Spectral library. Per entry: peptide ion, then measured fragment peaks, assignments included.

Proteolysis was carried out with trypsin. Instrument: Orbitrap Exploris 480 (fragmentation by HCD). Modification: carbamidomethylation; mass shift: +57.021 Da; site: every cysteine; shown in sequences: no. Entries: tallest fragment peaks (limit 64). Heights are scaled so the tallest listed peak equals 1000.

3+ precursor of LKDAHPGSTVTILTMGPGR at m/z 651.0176
mz 110.071 abund 13 imm(H)
mz 129.102 abund 59
mz 136.076 abund 153
mz 147.113 abund 16
mz 175.119 abund 13 y1
mz 187.144 abund 16
mz 201.123 abund 14
mz 215.139 abund 15
mz 233.092 abund 29
mz 244.092 abund 41
mz 250.118 abund 20
mz 261.086 abund 44
mz 261.156 abund 12
mz 272.171 abund 18
mz 278.113 abund 185
mz 325.150 abund 14
mz 329.192 abund 15 y3
mz 343.161 abund 40
mz 379.160 abund 18
mz 385.257 abund 20
mz 386.214 abund 57 y4
mz 390.129 abund 43
mz 399.211 abund 55
mz 407.155 abund 327
mz 443.192 abund 16
mz 448.745 abund 10
mz 461.203 abund 52
mz 478.229 abund 32
mz 489.197 abund 35
mz 489.771 abund 13
mz 503.769 abund 10 b10^2+
mz 506.223 abund 51
mz 517.255 abund 55 y5
mz 545.287 abund 31 b11-H2O^2+
mz 554.294 abund 39 b11^2+
mz 565.310 abund 22 b5
mz 585.335 abund 86
mz 596.837 abund 13
mz 601.830 abund 29 b12-H2O^2+
mz 610.835 abund 25 b12^2+
mz 618.302 abund 119 y6
mz 667.379 abund 11 b13^2+
mz 700.362 abund 23
mz 717.902 abund 10 b14^2+
mz 731.387 abund 88 y7
mz 755.429 abund 14
mz 797.255 abund 14
mz 797.414 abund 1000
mz 802.388 abund 11
mz 844.473 abund 23 y8
mz 856.468 abund 15
mz 870.394 abund 13
mz 896.483 abund 106
mz 907.474 abund 17
mz 930.427 abund 14
mz 945.518 abund 33 y9
mz 1006.523 abund 12 b10
mz 1007.521 abund 17
mz 1025.524 abund 120
mz 1089.566 abund 19 b11-H2O
mz 1107.578 abund 20 b11
mz 1139.570 abund 19
mz 1150.540 abund 10
mz 1220.667 abund 17 b12
Confidence: 99%